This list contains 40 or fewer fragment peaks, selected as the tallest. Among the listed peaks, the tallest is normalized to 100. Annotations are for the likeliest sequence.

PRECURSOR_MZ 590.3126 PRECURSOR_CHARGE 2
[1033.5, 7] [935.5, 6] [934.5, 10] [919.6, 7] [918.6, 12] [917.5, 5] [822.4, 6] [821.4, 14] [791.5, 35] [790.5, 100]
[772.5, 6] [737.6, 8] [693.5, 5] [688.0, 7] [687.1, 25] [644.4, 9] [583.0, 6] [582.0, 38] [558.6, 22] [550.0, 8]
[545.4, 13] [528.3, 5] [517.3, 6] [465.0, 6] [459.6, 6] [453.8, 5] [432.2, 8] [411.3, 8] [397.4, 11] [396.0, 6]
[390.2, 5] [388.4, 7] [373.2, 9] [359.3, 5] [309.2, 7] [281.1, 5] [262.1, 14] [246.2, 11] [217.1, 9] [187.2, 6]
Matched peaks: 246.2 is y_2+ +VK; 359.3 is y_3+ +L; 693.5 is y_6+ +GNY; 790.5 is y_7+ +P; 396.0 is y_7++; 918.6 is y_8+ +K; 262.1 is b_2+ +M(+15.99)N; 390.2 is b_3+ +K; 821.4 is b_7+; 411.3 is b_7++; 934.5 is b_8+ +L; 1033.5 is b_9+ +V; 772.5 is y_7-H2O+; 373.2 is b_3-NH3+; 917.5 is b_8-NH3+; 791.5 is y_7+ isotope; 822.4 is b_7+ isotope; 919.6 is y_8+ isotope; 935.5 is b_8+ isotope
First choice: M(+15.99)NKPGNYLVK (prob. 0.99)
Molecular formula: C52H86N14O15S; Precursor error: -1.0 ppm; Share of listed intensity explained: 55%; Observed mass: 1178.611 Da

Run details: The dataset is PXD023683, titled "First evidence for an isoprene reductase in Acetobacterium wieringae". Experimental condition: organism: enrichment culture (Acetobacterium wieringae and Comamonas sp.); material: cells; medium: H2/bicarbonate minimal medium; treatment: no isoprene; time: 10 days. Proteins were cut into peptides with trypsin. Precursors were fragmented using HCD; instrument: Orbitrap Fusion Lumos. The fragment scans are low resolution (about ±0.5 m/z).